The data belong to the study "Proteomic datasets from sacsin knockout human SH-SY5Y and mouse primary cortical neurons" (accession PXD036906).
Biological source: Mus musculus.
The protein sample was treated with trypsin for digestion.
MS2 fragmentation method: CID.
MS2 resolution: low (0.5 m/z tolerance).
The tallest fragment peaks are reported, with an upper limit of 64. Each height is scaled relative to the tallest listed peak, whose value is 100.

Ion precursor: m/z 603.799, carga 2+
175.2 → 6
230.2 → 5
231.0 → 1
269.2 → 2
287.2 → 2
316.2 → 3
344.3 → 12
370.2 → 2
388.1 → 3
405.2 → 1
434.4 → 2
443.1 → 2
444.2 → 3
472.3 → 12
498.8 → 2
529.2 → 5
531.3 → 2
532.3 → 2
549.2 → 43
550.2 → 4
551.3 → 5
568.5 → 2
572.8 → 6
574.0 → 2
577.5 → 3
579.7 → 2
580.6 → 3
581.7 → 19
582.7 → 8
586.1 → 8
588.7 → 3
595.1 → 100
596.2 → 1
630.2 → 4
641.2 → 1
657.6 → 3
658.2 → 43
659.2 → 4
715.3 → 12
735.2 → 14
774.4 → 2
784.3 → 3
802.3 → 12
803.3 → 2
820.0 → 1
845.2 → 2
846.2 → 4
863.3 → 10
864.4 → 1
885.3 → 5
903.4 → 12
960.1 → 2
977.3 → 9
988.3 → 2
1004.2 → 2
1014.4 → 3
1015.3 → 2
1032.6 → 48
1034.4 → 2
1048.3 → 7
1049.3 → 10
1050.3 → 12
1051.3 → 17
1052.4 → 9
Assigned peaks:
- 175.2: y1
- 549.2: y5
- 735.2: y7
- 863.3: y8
- 344.3: b1
- 472.3: b2
- 529.2: b3
- 658.2: b4
- 715.3: b5
- 802.3: b6
- 903.4: b7
- 1032.6: b8
- 388.1: y3-NH3
- 531.3: y5-H2O
- 846.2: y8-NH3
- 784.3: b6-H2O
- 885.3: b7-H2O
- 1014.4: b8-H2O
- 316.2: a1
- 444.2: a2
- 595.1: prec-H2O++
- 550.2: y5 iso1
- 659.2: b4 iso1
- 803.3: b6 iso1
- 864.4: y8 iso1
Best match: [TMT6plex]-NQGEGSTER, probability 0.99
PTMs: a TMT 6/10/11-plex tag on the N-terminus
Molecular formula: C44[13C]4H80N15[15N]O20
Calculated mass: 1205.5839 Da
Matched intensity: 68%
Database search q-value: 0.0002
Species: Mus musculus
Precursor neutral mass: 1205.583 Da
Peptide ends: one end was not made by the enzyme